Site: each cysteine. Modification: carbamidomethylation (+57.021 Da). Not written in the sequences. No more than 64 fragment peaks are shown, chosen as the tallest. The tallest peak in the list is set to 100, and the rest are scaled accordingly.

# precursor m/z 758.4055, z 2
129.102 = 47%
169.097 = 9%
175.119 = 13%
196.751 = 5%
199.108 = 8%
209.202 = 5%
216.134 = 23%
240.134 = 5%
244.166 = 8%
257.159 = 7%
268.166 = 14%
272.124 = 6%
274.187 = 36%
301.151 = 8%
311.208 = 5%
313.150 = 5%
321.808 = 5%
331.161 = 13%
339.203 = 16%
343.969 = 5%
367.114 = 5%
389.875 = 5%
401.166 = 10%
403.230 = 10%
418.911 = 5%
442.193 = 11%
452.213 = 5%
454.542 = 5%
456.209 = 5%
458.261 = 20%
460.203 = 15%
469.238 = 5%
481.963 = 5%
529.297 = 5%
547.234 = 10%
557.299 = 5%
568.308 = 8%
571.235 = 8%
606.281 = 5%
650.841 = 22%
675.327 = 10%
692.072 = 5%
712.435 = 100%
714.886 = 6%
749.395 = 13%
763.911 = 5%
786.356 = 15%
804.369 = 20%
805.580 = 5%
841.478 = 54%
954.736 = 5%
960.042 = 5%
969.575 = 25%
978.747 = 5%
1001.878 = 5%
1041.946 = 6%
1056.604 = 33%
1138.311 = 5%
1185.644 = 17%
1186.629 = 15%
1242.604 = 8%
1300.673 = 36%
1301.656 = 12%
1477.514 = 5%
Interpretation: SKDESKEPIVEVR
How sure: very high
Chemical formula: C64H110N18O24; Calculated mass: 1514.7940 Da; Bonds covered: 10 of 12; Protein: Neural cell adhesion molecule 1 (NCAM1, P13591); Organism: Homo sapiens; Precursor neutral mass: 1514.796 Da
Matched peaks: 175.12 is y1; 274.19 is y2; 403.23 is y3; 712.44 is y6; 841.48 is y7; 969.58 is y8; 1056.60 is y9; 1185.64 is y10; 1300.67 is y11; 650.84 is y11(2+); 714.89 is y12(2+); 216.13 is b2; 331.16 is b3; 460.20 is b4; 547.23 is b5; 675.33 is b6; 804.37 is b7; 557.30 is b10(2+); 257.16 is y2-17; 199.11 is b2-17; 313.15 is b3-18; 442.19 is b4-18; 786.36 is b7-18; 749.40 is prec-18(2+)

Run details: Species sampled: Homo sapiens. Sample details: clinical group: histologically normal; time: adult; material: retina; extract: basic reversed-phase peptide fractionation; method: basic reversed-phase fractionation, LTQ Orbitrap Elite; fraction: 13. Which fragmentation method? HCD.